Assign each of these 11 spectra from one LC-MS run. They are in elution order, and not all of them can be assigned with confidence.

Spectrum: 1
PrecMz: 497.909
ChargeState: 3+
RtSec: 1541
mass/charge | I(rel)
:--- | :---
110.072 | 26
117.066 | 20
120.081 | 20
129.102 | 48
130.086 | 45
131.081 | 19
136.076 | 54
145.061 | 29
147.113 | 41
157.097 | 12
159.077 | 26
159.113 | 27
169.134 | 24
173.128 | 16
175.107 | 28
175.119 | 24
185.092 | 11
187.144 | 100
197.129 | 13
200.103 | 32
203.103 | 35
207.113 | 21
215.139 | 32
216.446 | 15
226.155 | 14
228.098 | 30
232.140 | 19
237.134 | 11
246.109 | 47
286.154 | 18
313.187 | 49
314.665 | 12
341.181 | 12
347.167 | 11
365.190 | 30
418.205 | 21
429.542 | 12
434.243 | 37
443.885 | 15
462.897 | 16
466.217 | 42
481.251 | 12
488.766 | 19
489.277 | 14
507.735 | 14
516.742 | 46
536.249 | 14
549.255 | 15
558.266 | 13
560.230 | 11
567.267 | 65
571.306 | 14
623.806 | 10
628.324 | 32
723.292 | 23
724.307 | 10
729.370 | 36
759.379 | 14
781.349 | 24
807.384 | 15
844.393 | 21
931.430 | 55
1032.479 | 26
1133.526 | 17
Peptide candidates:
- SGTITTSDTGHC(pam)IK, likely
Labelled peaks:
y1+	147.113
y3+	434.243
y4+	571.306
y4++	286.154
y5+	628.324
y5++	314.665
y6+	729.370
y6++	365.190
y7+	844.393
y8+	931.430
y8++	466.217
y9+	1032.479
y9++	516.742
y10+	1133.526
y10++	567.267
y11++	623.806
b2+	145.061
b3+	246.109
y1-H2O+	129.102
y1-NH3+	130.086
y9-H2O++	507.735
y10-H2O++	558.266
b3-H2O+	228.098
b4-H2O+	341.181
a2+	117.066
int GT-CO	131.081
int GT	159.077
int TT-CO	175.107
int TT-H2O	185.092
int TI-CO	187.144
int TI-H2O	197.129
int TT	203.103
int TI	215.139
imm. H	110.072

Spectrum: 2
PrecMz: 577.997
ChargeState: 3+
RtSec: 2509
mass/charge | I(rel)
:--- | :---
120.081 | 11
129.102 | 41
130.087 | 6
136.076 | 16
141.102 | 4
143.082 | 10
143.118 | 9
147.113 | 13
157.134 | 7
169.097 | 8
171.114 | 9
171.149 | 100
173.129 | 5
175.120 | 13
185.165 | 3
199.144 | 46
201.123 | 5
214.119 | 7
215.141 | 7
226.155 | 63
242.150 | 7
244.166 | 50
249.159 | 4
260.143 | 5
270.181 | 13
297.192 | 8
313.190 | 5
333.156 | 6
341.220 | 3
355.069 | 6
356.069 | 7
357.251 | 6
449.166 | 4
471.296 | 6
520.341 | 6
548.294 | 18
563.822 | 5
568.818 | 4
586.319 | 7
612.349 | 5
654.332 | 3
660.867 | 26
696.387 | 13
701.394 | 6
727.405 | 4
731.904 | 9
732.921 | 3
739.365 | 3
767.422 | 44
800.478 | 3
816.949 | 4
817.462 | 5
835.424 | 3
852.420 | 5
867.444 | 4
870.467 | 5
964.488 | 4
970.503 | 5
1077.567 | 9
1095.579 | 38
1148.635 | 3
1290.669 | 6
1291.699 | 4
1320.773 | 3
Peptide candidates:
- VVAAAPKPQGNIN(deam)NLPK, very likely
- VVAAAPKPQGNINN(deam)LPK, long shot
Too few site-determining ions to place the modification firmly.
Formula: C77H130N22O23
Calculated mass: 1730.9679 Da
Matched intensity: 75%
Organism: Ectocarpus siliculosus
Labelled peaks, taking the likeliest candidate:
y1+	147.113
y2+	244.166
y3+	357.251
y4+	471.296
y5+	586.319
y8+	870.467
y10+	1095.579
y10++	548.294
y12++	660.867
y13++	696.387
y14++	731.904
y15++	767.422
b2+	199.144
b3+	270.181
b4+	341.220
y1-H2O+	129.102
y1-NH3+	130.087
y2-H2O+	226.155
a2+	171.149
int AP-CO	141.102
int AA	143.082
int VA-CO	143.118
int AP	169.097
int VA	171.114
int AAA	214.119
int VAA	242.150
int APK	297.192
int VAAA	313.190

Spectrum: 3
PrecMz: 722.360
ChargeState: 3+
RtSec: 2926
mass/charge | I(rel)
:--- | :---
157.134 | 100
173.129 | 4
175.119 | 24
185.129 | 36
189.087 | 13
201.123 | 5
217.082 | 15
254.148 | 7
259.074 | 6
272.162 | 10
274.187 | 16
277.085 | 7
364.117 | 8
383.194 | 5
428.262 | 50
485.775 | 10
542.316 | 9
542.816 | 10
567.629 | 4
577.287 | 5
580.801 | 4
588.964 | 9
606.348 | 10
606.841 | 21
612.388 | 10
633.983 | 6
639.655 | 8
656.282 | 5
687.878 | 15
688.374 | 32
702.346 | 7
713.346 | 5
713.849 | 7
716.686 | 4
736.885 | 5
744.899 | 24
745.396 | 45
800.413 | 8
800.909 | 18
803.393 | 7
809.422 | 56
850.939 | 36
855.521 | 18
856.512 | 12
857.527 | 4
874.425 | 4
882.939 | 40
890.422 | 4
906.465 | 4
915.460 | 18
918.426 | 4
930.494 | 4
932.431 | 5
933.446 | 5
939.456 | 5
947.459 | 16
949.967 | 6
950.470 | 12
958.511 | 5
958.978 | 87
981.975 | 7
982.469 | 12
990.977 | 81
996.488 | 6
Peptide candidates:
- AISEM(ox)Q(deam)NYQIDSRPIQVR, long shot
- AISEM(ox)QN(deam)YQIDSRPIQVR, long shot
- AISEM(ox)QNYQ(deam)IDSRPIQVR, long shot
Too few site-determining ions to place the modification firmly.
Organism: Ectocarpus siliculosus
Labelled peaks, taking the likeliest candidate:
y1+	175.119
y2+	274.187
y5+	612.388
y7+	855.521
y7++	428.262
y8++	485.775
y9++	542.316
y10++	606.348
y11++	687.878
y12++	744.899
y13++	809.422
y14++	882.939
y15++	947.459
y16++	990.977
b2+	185.129
b3+	272.162
y13-H2O++	800.413
y13-NH3++	800.909
y14-CH4SO++	850.939
y14-NH3++	874.425
y15-CH4SO++	915.460
y16-CH4SO++	958.978
y16-H2O++	981.975
y16-NH3++	982.469
b3-H2O+	254.148
b4-H2O+	383.194
a2+	157.134
precursor-NH3+++	716.686
int IS-CO	173.129
int SE-CO	189.087
int IS	201.123
int SE	217.082
int EM(ox)-H2O	259.074
int EM(ox)	277.085
int SEM(ox)	364.117
y9++ isotope	542.816

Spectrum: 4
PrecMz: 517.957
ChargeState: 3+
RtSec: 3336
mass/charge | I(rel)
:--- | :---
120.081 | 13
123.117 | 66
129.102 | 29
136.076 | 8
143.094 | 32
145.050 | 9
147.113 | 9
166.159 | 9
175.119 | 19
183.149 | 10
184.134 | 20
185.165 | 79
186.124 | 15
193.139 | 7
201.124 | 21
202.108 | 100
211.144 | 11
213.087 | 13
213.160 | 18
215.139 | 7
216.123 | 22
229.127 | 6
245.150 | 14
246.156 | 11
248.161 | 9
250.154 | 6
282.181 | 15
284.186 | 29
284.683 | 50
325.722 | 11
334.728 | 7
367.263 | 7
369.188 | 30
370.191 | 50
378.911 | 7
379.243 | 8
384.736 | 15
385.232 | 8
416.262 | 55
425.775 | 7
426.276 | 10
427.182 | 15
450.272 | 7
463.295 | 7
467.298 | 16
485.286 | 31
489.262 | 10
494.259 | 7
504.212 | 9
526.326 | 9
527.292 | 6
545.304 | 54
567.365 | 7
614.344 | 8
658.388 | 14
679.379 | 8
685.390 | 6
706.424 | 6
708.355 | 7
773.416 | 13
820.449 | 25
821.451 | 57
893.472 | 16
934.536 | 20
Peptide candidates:
- GKPLAPDVDIEGIAR as its M+1 isotope, near certain
Formula: C68H115N19O22
Calculated mass: 1549.8464 Da
Matched intensity: 23%
Organism: Ectocarpus siliculosus
Labelled peaks:
y1+	175.119
y2+	246.156
y4+	416.262
y5+	545.304
y6+	658.388
y7+	773.416
y9++	494.259
b2+	186.124
b5+	467.298
b7+	679.379
b9+	893.472
y2-NH3+	229.127
y5-H2O+	527.292
b5-NH3+	450.272
int PLA	282.181
int PDVD	427.182

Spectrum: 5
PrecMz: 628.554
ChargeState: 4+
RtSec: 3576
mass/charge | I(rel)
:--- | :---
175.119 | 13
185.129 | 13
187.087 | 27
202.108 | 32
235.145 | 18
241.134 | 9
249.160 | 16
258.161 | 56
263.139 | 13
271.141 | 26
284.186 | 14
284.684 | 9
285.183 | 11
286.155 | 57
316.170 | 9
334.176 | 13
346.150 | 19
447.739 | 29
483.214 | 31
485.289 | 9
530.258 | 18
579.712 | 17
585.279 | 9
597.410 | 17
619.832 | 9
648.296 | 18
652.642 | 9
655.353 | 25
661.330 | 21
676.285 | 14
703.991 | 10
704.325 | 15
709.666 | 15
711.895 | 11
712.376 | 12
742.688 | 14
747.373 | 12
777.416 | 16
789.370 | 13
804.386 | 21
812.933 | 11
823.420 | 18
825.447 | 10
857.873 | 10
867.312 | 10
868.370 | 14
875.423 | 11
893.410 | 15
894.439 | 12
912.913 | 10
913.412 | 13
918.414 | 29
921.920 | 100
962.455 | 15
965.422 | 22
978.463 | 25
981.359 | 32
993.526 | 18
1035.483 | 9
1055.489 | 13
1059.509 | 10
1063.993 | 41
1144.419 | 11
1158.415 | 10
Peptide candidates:
- VWVGNLGSTC(cam)EER(me)DLRDEFSK, long shot
- VWVGNLGSTC(cam)EERD(me)LRDEFSK, long shot
- VWVGNLGSTC(cam)E(me)ERDLRDEFSK, long shot
- VWVGNLGSTC(cam)EE(me)RDLRDEFSK, long shot
Too few site-determining ions to place the modification firmly.
Labelled peaks, taking the likeliest candidate:
y7++	447.739
y14++	893.410
y15++	921.920
y16++	978.463
y16+++	652.642
y17++	1035.483
y18++	1063.993
y18+++	709.666
y19+++	742.688
b2+	286.155
y15-H2O++	912.913
y15-NH3++	913.412
y18-NH3++	1055.489
a2+	258.161
int VGN	271.141

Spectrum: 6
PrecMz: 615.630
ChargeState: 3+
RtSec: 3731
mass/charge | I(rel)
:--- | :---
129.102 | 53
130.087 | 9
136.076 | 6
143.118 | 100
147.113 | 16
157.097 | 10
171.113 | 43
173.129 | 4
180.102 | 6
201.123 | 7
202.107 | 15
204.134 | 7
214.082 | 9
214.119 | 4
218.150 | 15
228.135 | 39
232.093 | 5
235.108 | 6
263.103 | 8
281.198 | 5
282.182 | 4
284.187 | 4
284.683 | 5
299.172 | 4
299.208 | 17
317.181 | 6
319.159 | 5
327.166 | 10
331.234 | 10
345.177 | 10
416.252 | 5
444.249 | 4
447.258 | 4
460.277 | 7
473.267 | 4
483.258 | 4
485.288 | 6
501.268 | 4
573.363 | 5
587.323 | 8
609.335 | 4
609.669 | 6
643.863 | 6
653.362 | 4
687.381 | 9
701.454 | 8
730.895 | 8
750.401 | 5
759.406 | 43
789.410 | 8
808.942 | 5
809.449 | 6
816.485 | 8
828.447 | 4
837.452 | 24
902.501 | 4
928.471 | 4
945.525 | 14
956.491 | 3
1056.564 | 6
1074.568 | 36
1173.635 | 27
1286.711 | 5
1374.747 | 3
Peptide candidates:
- FDLM(ox)YEQLNDLKN(deam)GK, very likely
Formula: C81H125N19O28S
Calculated mass: 1843.8662 Da
Matched intensity: 17%
Organism: Ectocarpus siliculosus
Labelled peaks:
y1+	147.113
y2+	204.134
y3+	319.159
y4+	447.258
y7+	789.410
y8+	902.501
b2+	263.103
y1-H2O+	129.102
y1-NH3+	130.087
a2+	235.108
imm. Y	136.076

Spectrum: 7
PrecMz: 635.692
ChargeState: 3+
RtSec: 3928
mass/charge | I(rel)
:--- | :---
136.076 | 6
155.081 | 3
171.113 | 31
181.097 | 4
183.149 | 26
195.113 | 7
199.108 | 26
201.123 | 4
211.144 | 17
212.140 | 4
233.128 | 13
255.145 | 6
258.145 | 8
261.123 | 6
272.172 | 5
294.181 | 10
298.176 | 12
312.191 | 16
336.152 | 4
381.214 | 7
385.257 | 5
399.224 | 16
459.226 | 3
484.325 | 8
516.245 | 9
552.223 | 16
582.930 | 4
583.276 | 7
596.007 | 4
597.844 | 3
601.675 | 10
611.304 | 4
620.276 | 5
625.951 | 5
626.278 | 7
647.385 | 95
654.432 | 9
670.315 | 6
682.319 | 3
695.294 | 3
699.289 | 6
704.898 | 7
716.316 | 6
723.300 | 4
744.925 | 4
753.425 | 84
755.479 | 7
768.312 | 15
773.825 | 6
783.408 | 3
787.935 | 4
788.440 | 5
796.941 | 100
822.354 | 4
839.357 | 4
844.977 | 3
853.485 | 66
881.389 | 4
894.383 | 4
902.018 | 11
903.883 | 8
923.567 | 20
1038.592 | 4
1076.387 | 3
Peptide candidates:
- TPLSPDVRDPATGLVLPR as its M+1 isotope, near certain
Formula: C84H142N24O26
Calculated mass: 1903.0527 Da
Matched intensity: 76%
Organism: Ectocarpus siliculosus
Labelled peaks:
y2+	272.172
y3+	385.257
y4+	484.325
y6+	654.432
y7+	755.479
y9+	923.567
y10+	1038.592
y12++	647.385
y13++	704.898
y14++	753.425
y15++	796.941
y16++	853.485
y17++	902.018
y17+++	601.675
b2+	199.108
b3+	312.191
b4+	399.224
b6+	611.304
y2-NH3+	255.145
y15-H2O++	787.935
y16-NH3++	844.977
b2-H2O+	181.097
b3-H2O+	294.181
b4-H2O+	381.214
a2+	171.113
int PL-CO	183.149
int LS	201.123
int PL	211.144
int PLS	298.176
y15-H2O++ isotope	788.440

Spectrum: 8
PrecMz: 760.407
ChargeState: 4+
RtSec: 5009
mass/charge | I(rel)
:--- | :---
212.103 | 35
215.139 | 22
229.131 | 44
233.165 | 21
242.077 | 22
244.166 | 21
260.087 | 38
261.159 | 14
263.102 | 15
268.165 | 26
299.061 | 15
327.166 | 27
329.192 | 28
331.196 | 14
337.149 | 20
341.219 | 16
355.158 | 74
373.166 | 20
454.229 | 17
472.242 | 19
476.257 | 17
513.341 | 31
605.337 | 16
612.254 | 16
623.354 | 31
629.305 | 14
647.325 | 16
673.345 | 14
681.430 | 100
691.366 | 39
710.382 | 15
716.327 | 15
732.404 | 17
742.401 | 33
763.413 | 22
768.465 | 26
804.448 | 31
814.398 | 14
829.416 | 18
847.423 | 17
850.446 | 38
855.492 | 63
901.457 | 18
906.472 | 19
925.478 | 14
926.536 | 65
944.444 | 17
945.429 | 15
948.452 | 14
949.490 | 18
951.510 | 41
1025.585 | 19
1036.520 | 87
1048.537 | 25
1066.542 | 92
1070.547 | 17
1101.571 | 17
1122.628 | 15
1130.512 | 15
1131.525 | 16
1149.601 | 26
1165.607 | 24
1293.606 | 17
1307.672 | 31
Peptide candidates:
- N(deam)GSLVDFITSTASPKPAAASPVASSPAPVAVK, very likely
Formula: C135H220N34O45
Calculated mass: 3037.5972 Da
Matched intensity: 40%
Organism: Ectocarpus siliculosus
Labelled peaks:
y5+	513.341
y7+	681.430
y7++	341.219
y8+	768.465
y9+	855.492
y10+	926.536
y11+	1025.585
y13++	605.337
b3+	260.087
b4+	373.166
b5+	472.242
b8+	847.423
b9+	948.452
b3-H2O+	242.077
b4-H2O+	355.158
b5-H2O+	454.229
b7-H2O+	716.327
b8-H2O+	829.416
b19-H2O++	906.472
b22-NH3++	1048.537
int PVA	268.165
int AASP	327.166

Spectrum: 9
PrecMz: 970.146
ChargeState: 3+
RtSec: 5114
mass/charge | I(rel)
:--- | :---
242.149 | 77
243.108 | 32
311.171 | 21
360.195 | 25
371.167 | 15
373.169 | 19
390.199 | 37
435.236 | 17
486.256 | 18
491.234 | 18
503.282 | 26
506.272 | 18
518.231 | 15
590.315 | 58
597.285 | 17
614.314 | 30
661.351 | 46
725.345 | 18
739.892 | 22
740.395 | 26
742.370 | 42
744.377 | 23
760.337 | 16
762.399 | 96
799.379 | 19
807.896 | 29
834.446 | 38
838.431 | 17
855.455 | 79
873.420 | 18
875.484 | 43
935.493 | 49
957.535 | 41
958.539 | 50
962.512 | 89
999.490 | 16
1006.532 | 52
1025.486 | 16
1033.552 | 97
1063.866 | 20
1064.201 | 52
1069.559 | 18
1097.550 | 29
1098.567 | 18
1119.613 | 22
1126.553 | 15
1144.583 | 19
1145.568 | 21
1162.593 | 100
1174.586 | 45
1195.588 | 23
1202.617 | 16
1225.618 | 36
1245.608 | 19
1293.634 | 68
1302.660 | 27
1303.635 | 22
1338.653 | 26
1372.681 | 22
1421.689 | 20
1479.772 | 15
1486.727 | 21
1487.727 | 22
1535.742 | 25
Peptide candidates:
- KEDLQQINQQFNQMEASLTASLNEK as its M+1 isotope, near certain
Formula: C122H199N35O45S
Calculated mass: 2906.4080 Da
Matched intensity: 63%
Organism: Ectocarpus siliculosus
Labelled peaks:
y3+	390.199
y4+	503.282
y5+	590.315
y6+	661.351
y7+	762.399
y8+	875.484
y9+	962.512
y10+	1033.552
y11+	1162.593
y12+	1293.634
y13+	1421.689
y14+	1535.742
b3+	373.169
b4+	486.256
b5+	614.314
b6+	742.370
b7+	855.455
b9+	1097.550
b10+	1225.618
b11+	1372.681
b12+	1486.727
b13++	807.896
b14++	873.420
y11-H2O+	1144.583
y11-NH3+	1145.568
b5-NH3+	597.285
b6-NH3+	725.345
b7-NH3+	838.431
b13-NH3++	799.379
a9+	1069.559
int LQ	242.149
int NQ	243.108
int NQQ	371.167
b12+ isotope	1487.727

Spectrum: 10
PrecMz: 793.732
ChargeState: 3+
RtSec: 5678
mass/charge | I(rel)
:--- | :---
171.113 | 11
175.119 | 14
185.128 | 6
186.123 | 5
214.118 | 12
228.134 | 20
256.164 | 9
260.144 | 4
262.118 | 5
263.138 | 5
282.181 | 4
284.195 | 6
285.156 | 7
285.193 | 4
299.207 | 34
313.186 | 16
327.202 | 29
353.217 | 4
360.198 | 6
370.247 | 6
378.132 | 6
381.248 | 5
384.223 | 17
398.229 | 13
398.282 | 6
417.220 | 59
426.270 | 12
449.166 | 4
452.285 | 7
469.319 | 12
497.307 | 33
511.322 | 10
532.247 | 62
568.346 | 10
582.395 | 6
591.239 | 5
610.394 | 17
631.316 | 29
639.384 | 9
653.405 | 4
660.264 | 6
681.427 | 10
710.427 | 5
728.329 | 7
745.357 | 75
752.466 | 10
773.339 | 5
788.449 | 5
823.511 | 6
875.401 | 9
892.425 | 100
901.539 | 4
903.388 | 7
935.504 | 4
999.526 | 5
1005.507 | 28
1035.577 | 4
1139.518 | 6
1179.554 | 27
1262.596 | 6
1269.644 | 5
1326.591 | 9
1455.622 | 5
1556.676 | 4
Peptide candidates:
- LGGVVAIAAATEM(ox)C(pam)LFNVDGGQR, very likely
Formula: C101H167N29O33S2
Calculated mass: 2378.1723 Da
Matched intensity: 78%
Organism: Ectocarpus siliculosus
Labelled peaks:
y1+	175.119
y3+	360.198
y4+	417.220
y5+	532.247
y6+	631.316
y7+	745.357
y8+	892.425
y9+	1005.507
y10+	1179.554
y11+	1326.591
y12+	1455.622
y13+	1556.676
b2+	171.113
b3+	228.134
b4+	327.202
b5+	426.270
b6+	497.307
b7+	610.394
b8+	681.427
b9+	752.466
y8-NH3+	875.401
y11-CH4SO+	1262.596
b12-H2O+	1035.577
a4+	299.207
a7+	582.395
int AI	185.128
int NV-CO	186.123
int NV	214.118
int GVV	256.164
int FN	262.118
int VAI	284.195
int GGVV	313.186
int TEM(ox)	378.132
int ATEM(ox)	449.166

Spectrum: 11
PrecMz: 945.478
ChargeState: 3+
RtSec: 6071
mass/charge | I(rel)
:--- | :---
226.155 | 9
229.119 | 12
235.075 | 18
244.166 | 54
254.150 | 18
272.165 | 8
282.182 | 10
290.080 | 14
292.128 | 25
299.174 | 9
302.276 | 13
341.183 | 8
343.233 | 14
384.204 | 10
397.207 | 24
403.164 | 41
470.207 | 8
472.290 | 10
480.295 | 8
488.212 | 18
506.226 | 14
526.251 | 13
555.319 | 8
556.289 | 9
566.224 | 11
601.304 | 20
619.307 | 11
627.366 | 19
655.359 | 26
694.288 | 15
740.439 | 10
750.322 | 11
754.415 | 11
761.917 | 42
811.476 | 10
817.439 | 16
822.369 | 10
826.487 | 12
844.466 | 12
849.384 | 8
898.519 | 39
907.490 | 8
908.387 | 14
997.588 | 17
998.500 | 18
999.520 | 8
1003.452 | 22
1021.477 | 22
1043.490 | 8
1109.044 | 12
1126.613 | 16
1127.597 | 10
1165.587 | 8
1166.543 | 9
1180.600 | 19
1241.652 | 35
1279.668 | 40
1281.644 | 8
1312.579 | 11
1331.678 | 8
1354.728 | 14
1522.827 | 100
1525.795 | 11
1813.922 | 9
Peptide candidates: no reliable match

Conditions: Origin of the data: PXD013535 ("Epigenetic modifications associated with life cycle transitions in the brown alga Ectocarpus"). This one is from Ectocarpus siliculosus. Recorded for this sample: strain: Ec32; material: histones from isolated nuclei; extract: acid-extracted histones, SDS-PAGE gel band, protease digest. For digestion, trypsin was used. Measured on Q Exactive HF-X (HCD).